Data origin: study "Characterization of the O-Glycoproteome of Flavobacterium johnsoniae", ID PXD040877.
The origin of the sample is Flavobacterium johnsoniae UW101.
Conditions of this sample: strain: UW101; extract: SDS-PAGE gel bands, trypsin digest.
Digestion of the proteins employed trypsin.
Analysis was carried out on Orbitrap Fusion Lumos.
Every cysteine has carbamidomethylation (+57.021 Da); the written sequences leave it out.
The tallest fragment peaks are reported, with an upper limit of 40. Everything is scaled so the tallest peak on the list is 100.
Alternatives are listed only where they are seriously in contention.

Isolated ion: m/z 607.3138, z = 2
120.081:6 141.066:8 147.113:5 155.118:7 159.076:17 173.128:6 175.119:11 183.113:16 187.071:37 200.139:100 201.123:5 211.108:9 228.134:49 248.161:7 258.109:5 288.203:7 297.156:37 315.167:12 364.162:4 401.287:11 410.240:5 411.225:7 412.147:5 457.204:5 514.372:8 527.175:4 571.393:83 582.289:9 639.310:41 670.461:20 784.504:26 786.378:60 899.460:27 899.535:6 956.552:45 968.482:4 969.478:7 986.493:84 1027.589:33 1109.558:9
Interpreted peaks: 147.113: y1 +K, 248.161: y2 +T, 411.225: y3 +Y, 582.289: y5 +GN, 639.310: y6 +G, 786.378: y7 +F, 899.460: y8 +L, 986.493: y9 +S, 228.134: b2 +NL, 315.167: b3 +S, 968.482: y9-H2O, 211.108: b2-NH3, 297.156: b3-H2O, 410.240: b4-H2O, 200.139: a2, 173.128: internal LS-CO, 183.113: internal LS-H2O, 201.123: internal LS, 120.081: imm(F)
Possible peptides: {"NLSLFGGNYTK": 0.99}
PTMs: none
Calculated mass: 1212.6139 Da
Precursor mass error: -0.7 ppm
Source protein: Leucine-rich repeat-containing protein, typical subtype (Fjoh_3247, A5FEV4)
Location: 1382-1392
Organism: Flavobacterium johnsoniae
Measured neutral mass: 1212.613 Da
Residues whose order the peaks leave open: N1-L2, G7-N8
Apparently also in the isolation window: GEAGDNVGLLLR (2+, m/z 607.33): 175.119: y1, 187.071: b2, 258.109: b3, 288.203: y2, 401.287: y3, 514.372: y4, 571.393: y5, 670.461: y6, 784.504: y7, 899.535: y8, 956.552: y9, 1027.589: y10